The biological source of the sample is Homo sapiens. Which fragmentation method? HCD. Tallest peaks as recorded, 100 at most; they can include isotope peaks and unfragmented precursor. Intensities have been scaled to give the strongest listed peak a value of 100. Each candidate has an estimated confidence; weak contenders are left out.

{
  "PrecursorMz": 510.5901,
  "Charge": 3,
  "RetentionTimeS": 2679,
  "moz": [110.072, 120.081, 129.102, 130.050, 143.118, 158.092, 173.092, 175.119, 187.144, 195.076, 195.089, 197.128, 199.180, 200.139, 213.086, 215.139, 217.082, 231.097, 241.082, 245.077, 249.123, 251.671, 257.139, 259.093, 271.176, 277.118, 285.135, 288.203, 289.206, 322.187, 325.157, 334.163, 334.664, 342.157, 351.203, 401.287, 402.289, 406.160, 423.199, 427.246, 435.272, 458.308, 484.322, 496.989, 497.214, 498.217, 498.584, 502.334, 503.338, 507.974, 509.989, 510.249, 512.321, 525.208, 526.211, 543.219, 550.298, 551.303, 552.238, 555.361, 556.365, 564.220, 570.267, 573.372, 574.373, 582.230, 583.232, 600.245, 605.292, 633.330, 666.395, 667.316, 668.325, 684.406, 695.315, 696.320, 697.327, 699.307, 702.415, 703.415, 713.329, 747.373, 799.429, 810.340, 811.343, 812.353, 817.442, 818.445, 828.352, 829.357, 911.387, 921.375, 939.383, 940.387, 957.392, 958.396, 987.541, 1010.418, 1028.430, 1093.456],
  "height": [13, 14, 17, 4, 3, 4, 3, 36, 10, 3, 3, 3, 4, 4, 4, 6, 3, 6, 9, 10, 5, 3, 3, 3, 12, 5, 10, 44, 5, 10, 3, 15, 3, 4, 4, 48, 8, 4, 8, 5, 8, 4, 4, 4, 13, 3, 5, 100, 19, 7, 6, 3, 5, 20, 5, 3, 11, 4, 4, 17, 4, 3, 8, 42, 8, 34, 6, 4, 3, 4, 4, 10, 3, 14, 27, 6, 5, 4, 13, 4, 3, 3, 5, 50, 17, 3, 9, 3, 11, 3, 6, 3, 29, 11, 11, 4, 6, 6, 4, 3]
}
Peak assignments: 502.334: y4, 810.340: b7-H2O, 401.287: y3, 288.203: y2, 573.372: y5, 175.119: y1, 582.230: b5-H2O, 939.383: b8-H2O, 695.315: b6-H2O, 525.208: b4-H2O, 503.338: y4 M+1, 811.343: b7-H2O M+1, 555.361: y5-H2O, 120.081: Imm-F, 684.406: y6-H2O, 110.072: Imm-H, 702.415: y6, 271.176: y2-NH3, 828.352: b7, 940.387: b8-H2O M+1, 957.392: b8, 245.077: int DE, 285.135: int FH, 187.144: int TL-CO, 241.082: b2-H2O, 817.442: y7, 423.199: int HGLD, 574.373: y5 M+1, 402.289: y3 M+1, 583.232: b5-H2O M+1, 215.139: int TL, 1010.418: b9-H2O, 987.541: y9, 696.320: b6-H2O M+1, 231.097: a2, 799.429: y7-H2O, 697.327: b6-H2O M+2, 249.123: int EF-CO, 289.206: y2 M+1, 526.211: b4-H2O M+1, 277.118: int EF, 158.092: y1-NH3, 406.160: b3, 342.157: int FHG, 600.245: b5, 484.322: y4-H2O, 556.365: y5-H2O M+1, 1028.430: b9, 703.415: y6 M+1, 958.396: b8 M+1, 713.329: b6, 812.353: b7-H2O M+2, 251.671: y4 2+, 543.219: b4, 197.128: int TL-H2O, 829.357: b7 M+1, 217.082: int DE-CO, 257.139: int FH-CO, 259.093: b2, 818.445: y7 M+1, 173.092: int AT, 195.089: int HG
Proposed peptide: EEFHGLDEATLLR
ID confidence: 99%
Modifications: none | Molecular formula: C67H104N18O23 | Monoisotopic mass: 1528.7522 Da | Precursor mass error: -2.4 ppm | Backbone bonds with an ion: 11 of 12 | From protein: Vacuolar protein-sorting-associated protein 25 (VPS25, Q9BRG1) | Observed mass: 1528.748 Da | Order not fixed by the main ion series: none